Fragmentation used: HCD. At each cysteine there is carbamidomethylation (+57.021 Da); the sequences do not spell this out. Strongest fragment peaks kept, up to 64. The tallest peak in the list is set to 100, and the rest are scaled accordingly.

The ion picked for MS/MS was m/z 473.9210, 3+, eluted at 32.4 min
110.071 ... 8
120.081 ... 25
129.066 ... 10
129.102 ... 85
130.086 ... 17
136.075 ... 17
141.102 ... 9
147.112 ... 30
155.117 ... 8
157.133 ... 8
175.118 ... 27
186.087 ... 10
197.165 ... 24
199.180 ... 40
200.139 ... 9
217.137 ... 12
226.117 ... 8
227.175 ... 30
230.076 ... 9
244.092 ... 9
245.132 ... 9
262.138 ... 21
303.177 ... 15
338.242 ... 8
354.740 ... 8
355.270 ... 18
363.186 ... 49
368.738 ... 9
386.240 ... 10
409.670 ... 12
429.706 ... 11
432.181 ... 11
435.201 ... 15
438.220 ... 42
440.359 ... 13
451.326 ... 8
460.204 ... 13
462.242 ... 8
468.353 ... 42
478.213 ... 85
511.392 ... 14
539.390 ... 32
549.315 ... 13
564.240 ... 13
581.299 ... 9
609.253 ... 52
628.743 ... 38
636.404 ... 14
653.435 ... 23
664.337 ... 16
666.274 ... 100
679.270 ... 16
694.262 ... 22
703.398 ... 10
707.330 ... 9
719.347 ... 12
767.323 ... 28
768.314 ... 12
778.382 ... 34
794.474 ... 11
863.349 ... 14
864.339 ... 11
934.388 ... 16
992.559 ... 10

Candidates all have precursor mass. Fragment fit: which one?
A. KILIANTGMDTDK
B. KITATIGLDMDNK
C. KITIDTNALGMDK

(A)
Series b and y, matched ions: 11 for A, 1 for B and 2 for C.

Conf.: firm, 99%
Peak labels: y6 (666.27) | y1-18 (129.10) | y4 (478.21) | y5 (609.25) | y3 (363.19) | b4 (468.35) | int IL-28 (199.18) | b5 (539.39) | int IL (227.18) | y1 (147.11) | y7 (767.32) | b6 (653.44) | y2 (262.14) | b3 (355.27) | y1-17 (130.09) | y9-18 (934.39) | y8-18 (863.35) | a5 (511.39) | b6-17 (636.40) | a4 (440.36) | y4-18 (460.20) | y8-18^2 (432.18) | y8-17 (864.34) | b8-17 (794.47) | int AN (186.09) | b7-18^2 (368.74) | b3-17 (338.24) | b4-17 (451.33)